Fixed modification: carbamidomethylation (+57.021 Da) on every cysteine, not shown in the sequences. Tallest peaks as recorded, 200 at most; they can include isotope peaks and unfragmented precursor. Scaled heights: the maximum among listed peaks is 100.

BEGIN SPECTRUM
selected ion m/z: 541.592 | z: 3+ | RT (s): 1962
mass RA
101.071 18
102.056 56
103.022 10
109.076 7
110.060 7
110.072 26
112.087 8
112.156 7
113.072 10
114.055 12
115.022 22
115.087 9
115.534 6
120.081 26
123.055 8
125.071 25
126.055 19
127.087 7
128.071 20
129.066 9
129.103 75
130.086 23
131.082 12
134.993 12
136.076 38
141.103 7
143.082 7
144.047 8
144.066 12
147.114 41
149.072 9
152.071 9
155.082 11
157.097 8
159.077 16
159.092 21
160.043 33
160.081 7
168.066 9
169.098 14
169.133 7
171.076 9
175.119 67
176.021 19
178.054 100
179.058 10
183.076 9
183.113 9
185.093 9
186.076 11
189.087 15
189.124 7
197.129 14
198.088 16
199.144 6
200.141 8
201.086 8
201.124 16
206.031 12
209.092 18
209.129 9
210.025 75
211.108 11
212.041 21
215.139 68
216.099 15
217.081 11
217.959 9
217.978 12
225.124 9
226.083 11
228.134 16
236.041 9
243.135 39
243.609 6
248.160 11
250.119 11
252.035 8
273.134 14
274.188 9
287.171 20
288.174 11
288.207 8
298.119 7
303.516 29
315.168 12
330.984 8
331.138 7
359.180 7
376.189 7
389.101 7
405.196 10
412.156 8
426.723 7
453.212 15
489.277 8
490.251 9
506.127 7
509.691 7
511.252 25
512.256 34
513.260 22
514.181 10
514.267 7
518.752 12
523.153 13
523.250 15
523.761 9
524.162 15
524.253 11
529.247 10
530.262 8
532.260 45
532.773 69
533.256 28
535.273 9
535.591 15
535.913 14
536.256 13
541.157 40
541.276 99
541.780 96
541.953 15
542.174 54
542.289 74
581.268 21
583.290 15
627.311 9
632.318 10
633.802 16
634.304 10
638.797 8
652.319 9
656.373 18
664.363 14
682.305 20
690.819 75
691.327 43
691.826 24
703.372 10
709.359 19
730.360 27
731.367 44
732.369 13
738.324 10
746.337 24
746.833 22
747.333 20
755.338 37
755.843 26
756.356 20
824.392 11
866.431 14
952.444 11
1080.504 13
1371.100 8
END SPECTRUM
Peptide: LENWQQDKQYDR (confidence 99%)
PTMs: none | Elemental formula: C70H103N21O24 | Calculated mass: 1621.7485 Da | Share of listed intensity explained: 23% | Bond coverage: 10 of 11 | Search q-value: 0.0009 | Stretches of unproven order: Y10-D11
Assignments: 175.119 [y1+]; 453.212 [y3+]; 581.268 [y4+]; 709.359 [y5+]; 824.392 [y6+]; 952.444 [y7+]; 1080.504 [y8+]; 633.802 [y9++]; 690.819 [y10++]; 755.338 [y11++]; 243.135 [b2+]; 682.305 [y10-NH3++]; 746.337 [y11-H2O++]; 225.124 [b2-H2O+]; 215.139 [a2+]; 535.591 [p-H2O+++]; 535.913 [p-NH3+++]; 101.071 [immonium Q]; 102.056 [immonium E]; 112.087 [immonium R-NH3]; 136.076 [immonium Y]; 159.092 [immonium W]; 634.304 [y9++ iso1]; 746.833 [y11-H2O++ iso1]; 747.333 [y11-H2O++ iso2]; 755.843 [y11++ iso1]

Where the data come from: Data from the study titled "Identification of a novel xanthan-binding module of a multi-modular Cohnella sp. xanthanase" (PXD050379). The origin of the sample is Cohnella sp. Recorded for this sample: strain: 56 VKM B-36720; genome: JAZDQE000000000; material: culture supernatant (secretome); extract: in-gel tryptic digest. Digestion enzyme: trypsin. For these measurements the instrument was Q Exactive HF and fragmentation was done by HCD.